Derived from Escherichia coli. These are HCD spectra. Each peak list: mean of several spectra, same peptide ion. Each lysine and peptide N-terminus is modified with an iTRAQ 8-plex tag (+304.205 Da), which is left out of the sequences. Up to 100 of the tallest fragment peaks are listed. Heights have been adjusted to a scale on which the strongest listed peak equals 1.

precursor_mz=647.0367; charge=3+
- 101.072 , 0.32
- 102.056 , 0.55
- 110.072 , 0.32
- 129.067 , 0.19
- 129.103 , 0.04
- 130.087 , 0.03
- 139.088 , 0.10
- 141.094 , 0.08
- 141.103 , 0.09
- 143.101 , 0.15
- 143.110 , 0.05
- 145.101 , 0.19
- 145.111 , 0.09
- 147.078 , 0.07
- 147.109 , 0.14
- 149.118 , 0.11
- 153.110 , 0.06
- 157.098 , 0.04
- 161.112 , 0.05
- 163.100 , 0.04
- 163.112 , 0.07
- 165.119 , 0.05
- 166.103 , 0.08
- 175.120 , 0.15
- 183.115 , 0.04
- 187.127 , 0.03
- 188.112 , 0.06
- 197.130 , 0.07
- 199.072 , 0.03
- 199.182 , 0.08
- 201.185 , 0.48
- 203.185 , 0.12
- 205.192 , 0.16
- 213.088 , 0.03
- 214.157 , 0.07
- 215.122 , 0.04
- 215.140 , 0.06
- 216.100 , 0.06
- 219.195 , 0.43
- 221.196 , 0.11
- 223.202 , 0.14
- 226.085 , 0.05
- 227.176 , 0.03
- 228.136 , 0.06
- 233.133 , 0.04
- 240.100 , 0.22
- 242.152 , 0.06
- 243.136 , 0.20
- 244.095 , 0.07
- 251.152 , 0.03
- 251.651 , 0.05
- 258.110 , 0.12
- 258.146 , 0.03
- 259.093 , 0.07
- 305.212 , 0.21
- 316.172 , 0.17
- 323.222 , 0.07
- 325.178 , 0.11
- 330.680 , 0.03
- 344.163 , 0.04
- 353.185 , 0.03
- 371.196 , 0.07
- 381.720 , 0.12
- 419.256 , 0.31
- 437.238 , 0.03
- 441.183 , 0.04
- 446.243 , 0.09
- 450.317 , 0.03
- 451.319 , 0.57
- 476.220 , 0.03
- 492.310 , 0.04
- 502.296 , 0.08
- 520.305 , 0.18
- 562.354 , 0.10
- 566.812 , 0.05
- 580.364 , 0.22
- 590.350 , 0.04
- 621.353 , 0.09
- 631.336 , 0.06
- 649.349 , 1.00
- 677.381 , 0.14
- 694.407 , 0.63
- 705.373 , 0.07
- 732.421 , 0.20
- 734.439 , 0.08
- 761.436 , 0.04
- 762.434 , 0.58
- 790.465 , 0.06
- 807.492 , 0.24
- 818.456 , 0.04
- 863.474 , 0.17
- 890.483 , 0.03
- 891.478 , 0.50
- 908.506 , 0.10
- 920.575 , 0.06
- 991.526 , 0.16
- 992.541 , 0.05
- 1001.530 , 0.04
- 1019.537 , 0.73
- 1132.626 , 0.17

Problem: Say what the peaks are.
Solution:
451.319,y(1)
580.364,y(2)
694.407,y(3)
807.492,y(4)
920.575,y(5)
419.256,b(1)
520.305,b(2)
649.349,b(3)
762.434,b(4)
891.478,b(5)
1019.537,b(6)
1132.626,b(7)
562.354,y(2)-H2O
677.381,y(3)-NH3
790.465,y(4)-NH3
502.296,b(2)-H2O
631.336,b(3)-H2O
1001.530,b(6)-H2O
492.310,a(2)
621.353,a(3)
734.439,a(4)
863.474,a(5)
199.182,internal LI-CO
214.157,internal QL-CO
215.140,internal EL-CO
216.100,internal NE-CO
226.085,internal NE-H2O
227.176,internal LI
228.136,internal IN
240.100,internal EQ-H2O
242.152,internal QL
243.136,internal EL
244.095,internal NE
258.110,internal EQ
353.185,internal LEQ-H2O
371.196,internal LEQ
101.072,imm(Q)
102.056,imm(E)
305.212,tag ion

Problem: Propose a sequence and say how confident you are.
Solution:
#1 NTELEQLINEK (confidence 99%)

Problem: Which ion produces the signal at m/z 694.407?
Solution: m/z 694.407 corresponds to y(3), i.e. the last 3 residues (NEK), charge 1+.

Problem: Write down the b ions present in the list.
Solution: b1, b2, b3, b4, b5, b6 and b7.

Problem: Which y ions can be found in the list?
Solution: y1, y2, y3, y4 and y5.